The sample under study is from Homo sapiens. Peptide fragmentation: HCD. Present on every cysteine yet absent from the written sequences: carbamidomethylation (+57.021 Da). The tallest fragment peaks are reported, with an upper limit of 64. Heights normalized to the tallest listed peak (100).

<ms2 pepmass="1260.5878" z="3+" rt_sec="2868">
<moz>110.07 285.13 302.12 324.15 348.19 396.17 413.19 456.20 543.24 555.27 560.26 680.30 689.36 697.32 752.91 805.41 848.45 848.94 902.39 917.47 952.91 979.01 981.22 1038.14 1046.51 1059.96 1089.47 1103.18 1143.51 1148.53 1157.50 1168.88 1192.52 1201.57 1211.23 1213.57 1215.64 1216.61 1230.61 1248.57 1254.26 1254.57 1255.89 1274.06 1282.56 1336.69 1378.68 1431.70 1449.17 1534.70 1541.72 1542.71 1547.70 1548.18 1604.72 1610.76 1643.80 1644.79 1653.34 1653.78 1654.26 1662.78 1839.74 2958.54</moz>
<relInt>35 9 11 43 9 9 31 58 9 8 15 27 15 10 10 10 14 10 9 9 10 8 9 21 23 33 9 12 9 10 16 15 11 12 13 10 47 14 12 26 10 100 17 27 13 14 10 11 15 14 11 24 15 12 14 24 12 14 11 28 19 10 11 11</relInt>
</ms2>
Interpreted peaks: y3 +HWN at 456.20, y4 +V at 555.27, y6 +HL at 805.41, y10 at 1215.64, y11 +Y at 1378.68, y14 +GHA at 1643.80, y22++ at 1213.57, y28++ at 1541.72, b3 +QFH at 413.19, b4 +F at 560.26, b5 +H at 697.32, b23++ at 1282.56, y2-NH3 at 302.12, y12-H2O at 1431.70, b3-NH3 at 396.17, b4-NH3 at 543.24, b5-NH3 at 680.30, b16-NH3++ at 902.39, b17-NH3++ at 952.91, b19-NH3++ at 1059.96, b22-NH3++ at 1192.52, b23-NH3++ at 1274.06, b28-NH3++ at 1547.70, b30-NH3++ at 1653.78, precursor-H2O+++ at 1254.26, precursor-NH3+++ at 1254.57, int. FH at 285.13, int. HW at 324.15, imm(H) at 110.07, y14 isotope at 1644.79
Candidates:
#1 QFHFHWGAVNEGGSEHTVDGHAYPAELHLVHWN isolated at M+1, probability 0.90
Modified residues: none
Calculated monoisotopic mass: 3777.7250 Da
Intensity explained: 58%
Backbone bonds with an ion: 10 of 32
Order taken from the database: Q1-H3, W6-E11, G12-D19, G20-A22, P24-L27, H28-L29, H31-N33